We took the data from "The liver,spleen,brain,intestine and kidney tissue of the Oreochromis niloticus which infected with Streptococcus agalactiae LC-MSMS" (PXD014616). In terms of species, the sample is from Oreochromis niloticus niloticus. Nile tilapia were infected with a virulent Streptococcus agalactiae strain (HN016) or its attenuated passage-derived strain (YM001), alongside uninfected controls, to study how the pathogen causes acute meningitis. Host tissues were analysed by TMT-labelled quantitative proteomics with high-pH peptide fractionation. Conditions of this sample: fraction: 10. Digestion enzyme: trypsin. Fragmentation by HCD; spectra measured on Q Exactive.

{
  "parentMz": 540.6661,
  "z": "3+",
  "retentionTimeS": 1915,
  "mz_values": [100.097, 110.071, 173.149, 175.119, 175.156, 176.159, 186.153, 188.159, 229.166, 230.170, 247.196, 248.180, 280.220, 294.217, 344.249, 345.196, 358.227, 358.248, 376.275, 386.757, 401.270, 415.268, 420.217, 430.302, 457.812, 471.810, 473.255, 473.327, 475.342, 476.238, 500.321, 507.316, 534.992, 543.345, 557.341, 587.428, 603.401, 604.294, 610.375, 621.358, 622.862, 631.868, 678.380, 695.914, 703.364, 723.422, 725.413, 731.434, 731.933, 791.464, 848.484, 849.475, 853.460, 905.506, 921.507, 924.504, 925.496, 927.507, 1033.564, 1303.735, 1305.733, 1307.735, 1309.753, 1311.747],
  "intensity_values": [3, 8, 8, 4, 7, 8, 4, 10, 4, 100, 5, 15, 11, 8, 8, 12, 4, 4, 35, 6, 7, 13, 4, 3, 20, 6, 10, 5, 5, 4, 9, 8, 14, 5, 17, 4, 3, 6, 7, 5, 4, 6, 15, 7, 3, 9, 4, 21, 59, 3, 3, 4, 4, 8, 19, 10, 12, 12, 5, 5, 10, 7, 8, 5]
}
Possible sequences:
#1 [TMT6plex]-K[TMT6plex]QGGLGNMK[TMT6plex] [high]
Modified residues: a TMT 6/10/11-plex tag on the N-terminus, a TMT 6/10/11-plex tag on K1 and a TMT 6/10/11-plex tag on K9
Elemental formula: C62[13C]12H129N16[15N]3O18S
Precursor mass error: -2.0 ppm
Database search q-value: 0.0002
Protein's organism: Oreochromis niloticus
Order taken from the database: none
Annotated peaks: whole tag (230.170) | y1 (376.275) | b7++ (557.341) | y4 (678.380) | parent-NH3+++ (534.992) | b4++ (415.268) | b6++ (500.321) | y2 (507.316) | b1++ (294.217) | y7 (905.506) | b5++ (471.810) | b3++ (386.757) | y8 (1033.564) | y3 (621.358) | b8++ (622.862) | b1 (587.428) | b2++ (358.248) | y5 (791.464) | y6 (848.484)